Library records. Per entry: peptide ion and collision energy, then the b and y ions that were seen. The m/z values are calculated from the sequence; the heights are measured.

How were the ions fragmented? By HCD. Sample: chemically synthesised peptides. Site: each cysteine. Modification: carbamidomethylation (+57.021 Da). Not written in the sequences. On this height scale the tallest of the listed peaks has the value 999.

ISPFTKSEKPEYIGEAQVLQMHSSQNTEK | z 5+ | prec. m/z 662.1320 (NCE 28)
BEGIN PEAKS
1. 147.113 <223> = y1
2. 201.123 <496> = b2
3. 276.155 <97> = y2
4. 377.203 <72> = y3
5. 434.875 <46> = y11³⁺
6. 465.717 <94> = y8²⁺
7. 491.246 <59> = y4
8. 531.238 <103> = y9²⁺
9. 595.267 <233> = y10²⁺
10. 596.284 <65> = y16³⁺
11. 619.305 <93> = y5
12. 651.809 <999> = y11²⁺
13. 701.343 <780> = y12²⁺
14. 704.361 <127> = b12²⁺
15. 706.337 <182> = y6
16. 749.395 <40> = b20³⁺
17. 765.372 <287> = y13²⁺
18. 789.414 <268> = b14²⁺
19. 793.369 <437> = y7
20. 800.891 <186> = y14²⁺
21. 806.397 <56> = y21³⁺
22. 853.935 <323> = b15²⁺
23. 865.412 <60> = y15²⁺
24. 889.454 <183> = b16²⁺
25. 890.462 <112> = b8
26. 893.923 <314> = y16²⁺
27. 930.428 <349> = y8
28. 950.465 <81> = y17²⁺
29. 953.483 <92> = b17²⁺
30. 954.803 <53> = y25³⁺
31. 1061.468 <175> = y9
32. 1189.527 <69> = y10
33. 1302.611 <67> = y11
END PEAKS

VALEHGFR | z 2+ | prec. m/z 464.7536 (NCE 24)
BEGIN PEAKS
1. 171.113 <440> = b2
2. 175.119 <55> = y1
3. 258.638 <135> = y4²⁺
4. 284.197 <139> = b3
5. 322.187 <28> = y2
6. 323.159 <106> = y5²⁺
7. 379.209 <251> = y3
8. 379.701 <994> = y6²⁺
9. 413.239 <69> = b4
10. 415.219 <999> = y7²⁺
11. 516.268 <556> = y4
12. 550.298 <83> = b5
13. 607.320 <16> = b6
14. 645.310 <523> = y5
15. 754.388 <22> = b7
16. 758.394 <634> = y6
17. 829.432 <197> = y7
END PEAKS

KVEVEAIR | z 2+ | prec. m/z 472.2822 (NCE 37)
BEGIN PEAKS
1. 175.119 <307> = y1
2. 228.171 <60> = b2
3. 288.203 <40> = y2
4. 294.179 <7> = y5²⁺
5. 357.213 <24> = b3
6. 359.240 <185> = y3
7. 408.235 <5> = y7²⁺
8. 456.282 <6> = b4
9. 488.283 <181> = y4
10. 585.324 <6> = b5
11. 587.351 <348> = y5
12. 656.361 <19> = b6
13. 716.394 <999> = y6
14. 769.445 <7> = b7
15. 815.462 <651> = y7
END PEAKS

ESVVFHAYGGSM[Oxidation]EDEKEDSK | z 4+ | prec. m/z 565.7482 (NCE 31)
BEGIN PEAKS
1. 147.113 <184> = y1
2. 217.082 <73> = b2
3. 234.145 <999> = y2
4. 349.172 <73> = y3
5. 368.180 <75> = y6²⁺
6. 478.214 <86> = y4
7. 562.287 <30> = b5
8. 563.732 <41> = y9²⁺
9. 566.902 <578> = y15³⁺
10. 594.926 <160> = b16³⁺
11. 606.309 <83> = y5
12. 607.248 <51> = y10²⁺
13. 615.925 <688> = y16³⁺
14. 635.759 <45> = y11²⁺
15. 648.948 <554> = y17³⁺
16. 664.270 <356> = y12²⁺
17. 681.970 <108> = y18³⁺
18. 710.981 <43> = y19³⁺
19. 735.352 <111> = y6
20. 745.801 <340> = y13²⁺
21. 781.320 <535> = y14²⁺
22. 849.849 <132> = y15²⁺
23. 850.379 <269> = y7
24. 923.383 <43> = y16²⁺
25. 979.421 <92> = y8
26. 1126.457 <32> = y9
27. 1327.532 <36> = y12
END PEAKS

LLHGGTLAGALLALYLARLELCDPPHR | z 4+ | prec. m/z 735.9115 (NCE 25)
BEGIN PEAKS
1. 175.119 <177> = y1
2. 227.175 <331> = b2
3. 253.645 <524> = y4²⁺
4. 364.234 <45> = b3
5. 409.231 <55> = y3
6. 410.737 <43> = b9²⁺
7. 446.256 <269> = b10²⁺
8. 447.716 <38> = y7²⁺
9. 502.798 <520> = b11²⁺
10. 506.283 <646> = y4
11. 559.340 <454> = b12²⁺
12. 579.325 <106> = b6
13. 584.979 <53> = y14³⁺
14. 594.859 <623> = b13²⁺
15. 602.365 <117> = b18³⁺
16. 608.658 <52> = y15³⁺
17. 621.310 <121> = y5
18. 646.352 <186> = y16³⁺
19. 646.830 <113> = y10²⁺
20. 651.401 <195> = b14²⁺
21. 682.349 <298> = y11²⁺
22. 683.074 <46> = b20³⁺
23. 732.932 <127> = b15²⁺
24. 738.891 <410> = y12²⁺
25. 781.341 <76> = y6
26. 820.422 <999> = y13²⁺
27. 876.964 <698> = y14²⁺
28. 891.505 <396> = b10
29. 894.425 <70> = y7
30. 905.490 <184> = y25³⁺
31. 912.483 <852> = y15²⁺
32. 969.025 <350> = y16²⁺
33. 1004.589 <420> = b11
34. 1024.107 <85> = b20²⁺
35. 1025.567 <105> = y17²⁺
36. 1089.596 <66> = y19²⁺
37. 1188.710 <83> = b13
38. 1218.178 <116> = b23²⁺
END PEAKS

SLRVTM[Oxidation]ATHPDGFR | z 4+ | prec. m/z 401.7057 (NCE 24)
BEGIN PEAKS
1. 175.119 <39> = y1
2. 201.123 <80> = b2
3. 279.174 <60> = b5²⁺
4. 296.148 <505> = y5²⁺
5. 349.827 <16> = y9³⁺
6. 352.692 <22> = b6²⁺
7. 357.224 <92> = b3
8. 364.677 <123> = y6²⁺
9. 379.209 <165> = y3
10. 383.510 <22> = y10³⁺
11. 415.201 <50> = y7²⁺
12. 450.720 <406> = y8²⁺
13. 456.293 <62> = b4
14. 468.566 <999> = y12³⁺
15. 494.236 <97> = y4
16. 506.261 <298> = y13³⁺
17. 507.263 <18> = b9²⁺
18. 524.237 <220> = y9²⁺
19. 557.341 <80> = b5
20. 574.761 <54> = y10²⁺
21. 591.289 <453> = y5
22. 704.376 <17> = b6
23. 728.347 <39> = y6
24. 876.461 <39> = b8
END PEAKS

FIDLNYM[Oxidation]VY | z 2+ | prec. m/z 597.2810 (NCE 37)
BEGIN PEAKS
1. 182.081 <999> = y1
2. 261.160 <148> = b2
3. 281.150 <242> = y2
4. 376.187 <344> = b3
5. 603.314 <237> = b5
6. 766.377 <241> = b6
END PEAKS

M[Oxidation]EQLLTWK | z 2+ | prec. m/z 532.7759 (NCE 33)
BEGIN PEAKS
1. 147.113 <661> = y1
2. 277.085 <382> = b2
3. 333.192 <837> = y2
4. 405.144 <542> = b3
5. 434.240 <999> = y3
6. 518.228 <250> = b4
7. 547.324 <622> = y4
8. 631.312 <46> = b5
9. 660.408 <762> = y5
10. 732.360 <58> = b6
11. 788.466 <613> = y6
12. 917.509 <322> = y7
END PEAKS

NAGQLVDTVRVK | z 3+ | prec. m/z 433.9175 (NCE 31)
BEGIN PEAKS
1. 147.113 <348> = y1
2. 186.087 <739> = b2
3. 243.109 <69> = b3
4. 246.181 <46> = y2
5. 301.703 <216> = y5²⁺
6. 359.216 <175> = y6²⁺
7. 371.167 <125> = b4
8. 402.282 <118> = y3
9. 408.751 <368> = y7²⁺
10. 465.293 <232> = y8²⁺
11. 484.251 <99> = b5
12. 501.351 <145> = y4
13. 557.833 <344> = y10²⁺
14. 593.351 <154> = y11²⁺
15. 602.398 <392> = y5
16. 717.425 <999> = y6
17. 816.494 <512> = y7
18. 929.578 <243> = y8
END PEAKS

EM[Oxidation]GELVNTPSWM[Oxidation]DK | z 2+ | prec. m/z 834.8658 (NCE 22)
BEGIN PEAKS
1. 262.140 <82> = y2
2. 277.085 <100> = b2
3. 409.175 <154> = y3
4. 463.149 <130> = b4
5. 576.233 <134> = b5
6. 595.254 <100> = y4
7. 675.302 <258> = b6
8. 779.339 <999> = y6
9. 789.345 <100> = b7
10. 880.387 <369> = y7
11. 890.392 <139> = b8
12. 994.430 <990> = y8
13. 1093.498 <568> = y9
14. 1206.582 <258> = y10
15. 1335.625 <49> = y11
16. 1392.646 <249> = y12
END PEAKS

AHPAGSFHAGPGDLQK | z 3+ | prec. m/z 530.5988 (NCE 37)
BEGIN PEAKS
1. 147.113 <104> = y1
2. 209.103 <999> = b2
3. 275.171 <64> = y2
4. 306.156 <11> = b3
5. 388.255 <82> = y3
6. 403.191 <20> = b8²⁺
7. 461.741 <50> = y9²⁺
8. 560.304 <17> = y5
9. 601.771 <12> = b13²⁺
10. 607.302 <20> = y12²⁺
11. 642.820 <56> = y13²⁺
12. 657.357 <93> = y6
13. 668.315 <151> = b7
14. 691.347 <98> = y14²⁺
15. 714.378 <165> = y7
16. 785.415 <164> = y8
17. 922.474 <68> = y9
18. 1284.633 <20> = y13
END PEAKS

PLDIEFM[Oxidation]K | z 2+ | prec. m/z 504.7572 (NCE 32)
BEGIN PEAKS
1. 147.113 <301> = y1
2. 211.144 <758> = b2
3. 294.148 <317> = y2
4. 326.171 <679> = b3
5. 439.255 <104> = b4
6. 441.217 <324> = y3
7. 568.298 <203> = b5
8. 570.259 <280> = y4
9. 683.343 <311> = y5
10. 715.366 <112> = b6
11. 798.370 <999> = y6
12. 911.454 <530> = y7
END PEAKS

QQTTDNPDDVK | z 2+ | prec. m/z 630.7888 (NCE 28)
BEGIN PEAKS
1. 147.113 <299> = y1
2. 246.181 <490> = y2
3. 257.124 <276> = b2
4. 358.172 <101> = b3
5. 361.208 <207> = y3
6. 502.730 <228> = y9²⁺
7. 573.288 <901> = y5
8. 687.331 <621> = y6
9. 802.358 <574> = y7
10. 903.405 <549> = y8
11. 1004.453 <999> = y9
END PEAKS

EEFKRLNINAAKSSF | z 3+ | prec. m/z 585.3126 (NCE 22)
BEGIN PEAKS
1. 166.086 <395> = y1
2. 253.118 <405> = y2
3. 259.092 <454> = b2
4. 270.145 <70> = y5²⁺
5. 340.150 <199> = y3
6. 362.685 <67> = y7²⁺
7. 406.161 <57> = b3
8. 459.246 <164> = b7²⁺
9. 515.788 <329> = b8²⁺
10. 539.282 <319> = y5
11. 572.809 <286> = b9²⁺
12. 608.328 <154> = b10²⁺
13. 610.320 <444> = y6
14. 610.841 <348> = y11²⁺
15. 643.846 <219> = b11²⁺
16. 674.888 <378> = y12²⁺
17. 707.894 <568> = b12²⁺
18. 724.362 <447> = y7
19. 748.423 <999> = y13²⁺
20. 751.410 <293> = b13²⁺
21. 794.926 <223> = b14²⁺
END PEAKS